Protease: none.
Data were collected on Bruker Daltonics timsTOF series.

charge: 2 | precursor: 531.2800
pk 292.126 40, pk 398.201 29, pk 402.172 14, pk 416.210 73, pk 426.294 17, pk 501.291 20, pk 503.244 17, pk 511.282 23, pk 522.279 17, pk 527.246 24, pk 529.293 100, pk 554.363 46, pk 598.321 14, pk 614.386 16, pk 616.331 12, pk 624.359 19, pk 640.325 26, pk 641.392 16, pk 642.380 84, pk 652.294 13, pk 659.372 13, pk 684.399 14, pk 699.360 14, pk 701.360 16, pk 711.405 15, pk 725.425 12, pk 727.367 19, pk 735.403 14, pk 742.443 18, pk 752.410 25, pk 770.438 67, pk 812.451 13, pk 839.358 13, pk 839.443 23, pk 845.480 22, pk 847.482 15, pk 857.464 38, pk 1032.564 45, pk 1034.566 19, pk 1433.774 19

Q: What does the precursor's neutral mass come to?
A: Take the m/z, subtract 1.00728, multiply what remains by 2, and you get 1060.545 Da.

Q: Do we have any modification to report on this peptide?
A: No, nothing to report.

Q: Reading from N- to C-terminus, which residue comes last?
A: Tryptophan, W.

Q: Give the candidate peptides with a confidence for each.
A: SEKAILQSW (99%)

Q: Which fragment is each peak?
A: y2 at 292.126, y7 at 845.480, b4 at 416.210, b5 at 529.293, b6 at 642.380, b7 at 770.438, b8 at 857.464, y3-18 at 402.172, b4-18 at 398.201, b5-18 at 511.282, a5 at 501.291, a6 at 614.386, a7 at 742.443, prec-18^2 at 522.279

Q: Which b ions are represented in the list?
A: b4, b5, b6, b7 and b8.

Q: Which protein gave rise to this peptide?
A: 5-azacytidine-induced protein 2 (AZI2, Q9H6S1), residues 311 to 319.

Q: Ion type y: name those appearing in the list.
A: y2 and y7.

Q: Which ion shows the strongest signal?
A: The ion at m/z 529.293 is b5, corresponding to the first 5 residues (SEKAI), charge 1+.